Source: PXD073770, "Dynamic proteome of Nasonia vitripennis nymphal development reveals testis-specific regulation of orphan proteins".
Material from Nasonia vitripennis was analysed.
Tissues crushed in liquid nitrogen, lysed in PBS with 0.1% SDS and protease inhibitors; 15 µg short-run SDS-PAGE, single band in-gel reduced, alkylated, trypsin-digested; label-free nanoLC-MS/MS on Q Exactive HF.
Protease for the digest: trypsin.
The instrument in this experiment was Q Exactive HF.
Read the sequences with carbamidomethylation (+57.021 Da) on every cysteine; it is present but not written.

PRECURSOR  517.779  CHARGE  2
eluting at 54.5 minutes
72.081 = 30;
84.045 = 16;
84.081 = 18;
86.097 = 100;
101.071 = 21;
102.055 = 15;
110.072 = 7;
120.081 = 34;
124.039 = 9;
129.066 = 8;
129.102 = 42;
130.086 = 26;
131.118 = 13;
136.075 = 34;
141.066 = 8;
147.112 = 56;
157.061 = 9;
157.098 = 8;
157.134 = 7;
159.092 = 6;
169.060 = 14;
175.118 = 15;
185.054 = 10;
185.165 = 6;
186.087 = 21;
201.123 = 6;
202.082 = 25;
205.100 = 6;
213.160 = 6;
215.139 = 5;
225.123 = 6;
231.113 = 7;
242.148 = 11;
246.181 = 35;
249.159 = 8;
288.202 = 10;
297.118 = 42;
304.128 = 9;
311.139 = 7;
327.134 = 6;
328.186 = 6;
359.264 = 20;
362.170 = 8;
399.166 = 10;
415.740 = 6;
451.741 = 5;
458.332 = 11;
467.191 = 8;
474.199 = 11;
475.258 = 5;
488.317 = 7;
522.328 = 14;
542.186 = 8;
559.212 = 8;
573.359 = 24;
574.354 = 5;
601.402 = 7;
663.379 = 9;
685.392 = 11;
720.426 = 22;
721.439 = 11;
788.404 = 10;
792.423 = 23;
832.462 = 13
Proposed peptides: {"EGQFDVLVK": "99%"}
PTMs: none; Chemical formula: C47H75N11O15; Calculated mass: 1033.5444 Da; Bonds covered: 6 of 8; Neutral mass: 1033.543 Da; Order not fixed by the main ion series: E1-Q3
Fragment annotation:
72.081 = 30 [imm V];
84.045 = 16 [imm E-H2O];
84.081 = 18 [imm K-NH3];
86.097 = 100 [imm L/I];
101.071 = 21 [imm Q];
102.055 = 15 [a1];
110.072 = 7 [?];
120.081 = 34 [imm F];
124.039 = 9 [?];
129.066 = 8 [?];
129.102 = 42 [y1-H2O];
130.086 = 26 [y1-NH3];
131.118 = 13 [?];
136.075 = 34 [?];
141.066 = 8 [?];
147.112 = 56 [y1];
157.061 = 9 [?];
157.098 = 8 [?];
157.134 = 7 [?];
159.092 = 6 [?];
169.060 = 14 [b2-H2O];
175.118 = 15 [?];
185.054 = 10 [?];
185.165 = 6 [internal VL-CO];
186.087 = 21 [internal GQ];
201.123 = 6 [?];
202.082 = 25 [?];
205.100 = 6 [?];
213.160 = 6 [internal VL];
215.139 = 5 [?];
225.123 = 6 [?];
231.113 = 7 [?];
242.148 = 11 [?];
246.181 = 35 [y2];
249.159 = 8 [?];
288.202 = 10 [?];
297.118 = 42 [b3-H2O];
304.128 = 9 [?];
311.139 = 7 [?];
327.134 = 6 [?];
328.186 = 6 [internal DVL];
359.264 = 20 [y3];
362.170 = 8 [internal FDV];
399.166 = 10 [?];
415.740 = 6 [y7-H2O 2+];
451.741 = 5 [?];
458.332 = 11 [y4];
467.191 = 8 [?];
474.199 = 11 [?];
475.258 = 5 [?];
488.317 = 7 [?];
522.328 = 14 [?];
542.186 = 8 [?];
559.212 = 8 [b5-H2O];
573.359 = 24 [y5];
574.354 = 5 [?];
601.402 = 7 [?];
663.379 = 9 [?];
685.392 = 11 [?];
720.426 = 22 [y6];
721.439 = 11 [?];
788.404 = 10 [?];
792.423 = 23 [?];
832.462 = 13 [?]